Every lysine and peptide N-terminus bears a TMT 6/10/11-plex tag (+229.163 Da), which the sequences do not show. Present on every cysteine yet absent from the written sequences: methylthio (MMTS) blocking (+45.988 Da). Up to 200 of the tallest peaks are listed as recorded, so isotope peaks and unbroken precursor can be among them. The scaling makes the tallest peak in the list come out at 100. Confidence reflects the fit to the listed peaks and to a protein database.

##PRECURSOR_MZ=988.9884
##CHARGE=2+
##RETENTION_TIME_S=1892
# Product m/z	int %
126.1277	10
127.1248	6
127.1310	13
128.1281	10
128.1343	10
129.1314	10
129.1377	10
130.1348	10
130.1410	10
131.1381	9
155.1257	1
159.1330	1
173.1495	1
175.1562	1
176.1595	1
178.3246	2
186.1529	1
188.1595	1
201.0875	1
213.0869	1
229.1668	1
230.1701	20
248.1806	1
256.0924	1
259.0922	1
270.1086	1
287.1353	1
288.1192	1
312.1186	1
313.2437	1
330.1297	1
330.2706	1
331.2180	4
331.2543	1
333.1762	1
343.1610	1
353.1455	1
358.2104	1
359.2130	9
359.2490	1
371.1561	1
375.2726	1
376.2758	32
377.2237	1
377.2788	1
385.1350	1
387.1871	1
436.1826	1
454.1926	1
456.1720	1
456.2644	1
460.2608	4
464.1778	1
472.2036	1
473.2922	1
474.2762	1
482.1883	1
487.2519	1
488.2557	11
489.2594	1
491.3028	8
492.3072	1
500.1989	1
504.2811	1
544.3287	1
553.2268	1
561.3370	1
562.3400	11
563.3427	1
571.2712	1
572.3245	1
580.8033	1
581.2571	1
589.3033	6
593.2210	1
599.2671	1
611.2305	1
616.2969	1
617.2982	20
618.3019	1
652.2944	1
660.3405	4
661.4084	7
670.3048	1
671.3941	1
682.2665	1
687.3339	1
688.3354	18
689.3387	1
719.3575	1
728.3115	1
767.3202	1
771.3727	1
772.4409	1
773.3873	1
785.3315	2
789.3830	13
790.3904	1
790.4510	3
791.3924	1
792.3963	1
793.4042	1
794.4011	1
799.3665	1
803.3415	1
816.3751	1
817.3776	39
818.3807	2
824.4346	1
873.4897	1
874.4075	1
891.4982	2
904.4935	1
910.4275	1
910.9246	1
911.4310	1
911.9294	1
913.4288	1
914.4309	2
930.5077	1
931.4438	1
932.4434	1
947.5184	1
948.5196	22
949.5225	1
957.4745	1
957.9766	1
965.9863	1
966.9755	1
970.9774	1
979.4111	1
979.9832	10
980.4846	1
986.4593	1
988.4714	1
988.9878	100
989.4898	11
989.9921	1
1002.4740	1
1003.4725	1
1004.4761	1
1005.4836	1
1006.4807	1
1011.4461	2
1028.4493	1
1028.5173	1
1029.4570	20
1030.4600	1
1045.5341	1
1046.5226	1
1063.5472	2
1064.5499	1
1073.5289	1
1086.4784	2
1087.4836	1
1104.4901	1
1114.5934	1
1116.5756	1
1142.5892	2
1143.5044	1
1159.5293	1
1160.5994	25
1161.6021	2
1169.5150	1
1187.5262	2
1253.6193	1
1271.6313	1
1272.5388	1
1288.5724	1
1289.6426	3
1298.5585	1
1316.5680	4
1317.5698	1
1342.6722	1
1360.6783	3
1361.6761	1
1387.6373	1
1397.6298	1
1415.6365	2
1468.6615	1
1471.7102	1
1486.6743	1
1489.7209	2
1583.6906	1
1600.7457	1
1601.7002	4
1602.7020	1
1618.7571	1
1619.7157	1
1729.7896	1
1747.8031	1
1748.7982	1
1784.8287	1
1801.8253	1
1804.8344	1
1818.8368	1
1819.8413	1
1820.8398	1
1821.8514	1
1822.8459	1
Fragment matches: p++ (988.9878); b5 (817.3776); y1 (376.2758); y9 (1160.5994); y7 (948.5196); tag ion (230.1701); b7 (1029.4570); b3 (617.2982); b4 (688.3354); a5 (789.3830); reporter (127.1310); p++ M+1 (989.4898); b2 (488.2557); y3 (562.3400); reporter (130.1348); reporter (129.1377); p-H2O++ (979.9832); reporter (128.1343); reporter (130.1410); reporter (129.1314); reporter (128.1281); reporter (126.1277); reporter (131.1381); b1 (359.2130); y2 (491.3028); y4 (661.4084); a3 (589.3033); reporter (127.1248); b10 (1316.5680); b13 (1601.7002); a1 (331.2180); a4 (660.3405); a2 (460.2608); y11 (1360.6783); y5 (790.4510); y10 (1289.6426); b11 (1415.6365); y8 (1063.5472); y9 M+1 (1161.6021); y6 (891.4982); b5 M+1 (818.3807); y9-H2O (1142.5892); b9 (1187.5262); b7-H2O (1011.4461); b8 (1086.4784); b6 (914.4309); y12 (1489.7209); internal-PDGTE (500.1989); b12 (1486.6743); b7 M+1 (1030.4600); y10-H2O (1271.6313); p-H2O++ M+1 (980.4846); y13 (1618.7571); y7 M+1 (949.5225); internal-PDGTEV (599.2671); y7-H2O (930.5077); b5-H2O (799.3665); b9-H2O (1169.5150); b10-H2O (1298.5585); internal-PDG (270.1086); a5 M+1 (790.3904); y5-H2O (772.4409); a10 (1288.5724); internal-PD (213.0869); b13 M+1 (1602.7020); y1 M+1 (377.2788); b13-H2O (1583.6906); b3 M+1 (618.3019); internal-PDGT (371.1561); b4 M+1 (689.3387); y8-NH3 (1046.5226); a9 (1159.5293); y9++ (580.8033); y1-NH3 (359.2490); y12-H2O (1471.7102); b10 M+1 (1317.5698); y13-H2O (1600.7457); y2-NH3 (474.2762); a5 M+2 (791.3924); a11 (1387.6373); y8-H2O (1045.5341); y2-H2O (473.2922); b11-H2O (1397.6298); y3 M+1 (563.3427); p++ M+2 (989.9921); y11-H2O (1342.6722); y11 M+1 (1361.6761); internal-EQ(deam)A (330.1297); b2 M+1 (489.2594); internal-EQ(deam) (259.0922); b8 M+1 (1087.4836); internal-GTE (288.1192); internal-EQ(deam)A-H2O (312.1186); internal-GTEV (387.1871); b12-H2O (1468.6615); a5 M+3 (792.3963); y8 M+1 (1064.5499); y6-H2O (873.4897); internal-Q(deam)A (201.0875); y3-H2O (544.3287); y2 M+1 (492.3072)
Proposed peptide: EEQ(deam)AEPDGTEVADK
Confidence: 99%
Alternatives: nothing close
Mods: deamidation on Q3; Formula: C77[13C]8H135N17[15N]2O34; Calculated mass: 1975.9628 Da; Intensity explained: 92%; Bonds covered: 13 of 13; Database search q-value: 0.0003; Neutral mass: 1975.962 Da; Order taken from the database: none

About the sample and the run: organism=Mus musculus. Recorded for this sample: strain: C57BL/6J; material: quadriceps muscle; extract: TiO2 phosphopeptide enrichment (acetyl-lysine flow-through); sex: male; mixed groups: young, aged, aged + Corylin, pooled reference. The proteins had been digested by trypsin. Source instrument: Orbitrap Fusion Lumos.